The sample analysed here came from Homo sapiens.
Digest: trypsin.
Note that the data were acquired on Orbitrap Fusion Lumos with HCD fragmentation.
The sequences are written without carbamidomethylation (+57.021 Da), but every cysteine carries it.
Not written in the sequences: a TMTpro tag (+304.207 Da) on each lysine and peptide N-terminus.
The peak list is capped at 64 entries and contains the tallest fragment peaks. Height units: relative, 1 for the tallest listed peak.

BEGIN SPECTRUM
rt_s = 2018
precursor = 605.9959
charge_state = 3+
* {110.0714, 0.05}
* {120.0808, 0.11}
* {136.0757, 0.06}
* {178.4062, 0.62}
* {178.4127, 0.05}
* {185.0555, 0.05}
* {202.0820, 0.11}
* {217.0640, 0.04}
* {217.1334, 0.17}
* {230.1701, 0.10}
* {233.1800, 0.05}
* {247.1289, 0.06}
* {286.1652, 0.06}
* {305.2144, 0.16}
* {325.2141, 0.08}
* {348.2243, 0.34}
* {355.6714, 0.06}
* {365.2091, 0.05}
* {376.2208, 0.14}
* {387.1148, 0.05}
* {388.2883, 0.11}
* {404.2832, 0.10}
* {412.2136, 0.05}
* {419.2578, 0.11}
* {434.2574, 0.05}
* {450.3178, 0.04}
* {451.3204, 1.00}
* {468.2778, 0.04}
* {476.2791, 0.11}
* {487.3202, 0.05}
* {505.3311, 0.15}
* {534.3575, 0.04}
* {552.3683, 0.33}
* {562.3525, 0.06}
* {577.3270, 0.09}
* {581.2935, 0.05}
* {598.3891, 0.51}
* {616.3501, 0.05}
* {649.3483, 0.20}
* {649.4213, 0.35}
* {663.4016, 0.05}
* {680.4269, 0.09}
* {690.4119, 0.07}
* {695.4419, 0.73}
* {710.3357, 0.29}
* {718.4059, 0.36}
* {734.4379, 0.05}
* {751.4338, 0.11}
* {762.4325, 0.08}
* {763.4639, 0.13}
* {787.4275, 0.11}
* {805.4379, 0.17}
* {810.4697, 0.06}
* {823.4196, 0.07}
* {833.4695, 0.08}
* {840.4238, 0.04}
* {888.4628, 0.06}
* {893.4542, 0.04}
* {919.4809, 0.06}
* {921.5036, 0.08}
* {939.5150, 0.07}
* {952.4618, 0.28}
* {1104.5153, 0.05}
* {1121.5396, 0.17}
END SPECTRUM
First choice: NGELSNSDPFK
Reliability: almost certain, 99%
Modified residues: only the fixed ones
Precursor mass error: -0.1 ppm
Matched intensity: 47%
Bonds covered: 9 of 10
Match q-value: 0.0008
Organism: Homo sapiens
Stretches of unproven order: E3-L4
Interpreted peaks: 451.3204 y1, 598.3891 y2, 695.4419 y3, 348.2243 y3++, 810.4697 y4, 419.2578 b1, 476.2791 b2, 718.4059 b4, 805.4379 b5, 919.4809 b6, 1121.5396 b8, 787.4275 b5-H2O, 1104.5153 b8-NH3, 577.3270 a3, 690.4119 a4, 202.0820 int(SN), 120.0808 Imm-F, 305.2144 whole tag
Apparently also in the isolation window: EM(+15.99)ELELAQTK (3+, m/z 606.01): 552.3683 y2, 581.2935 b2, 680.4269 y3, 710.3357 b3, 823.4196 b4, 952.4618 b5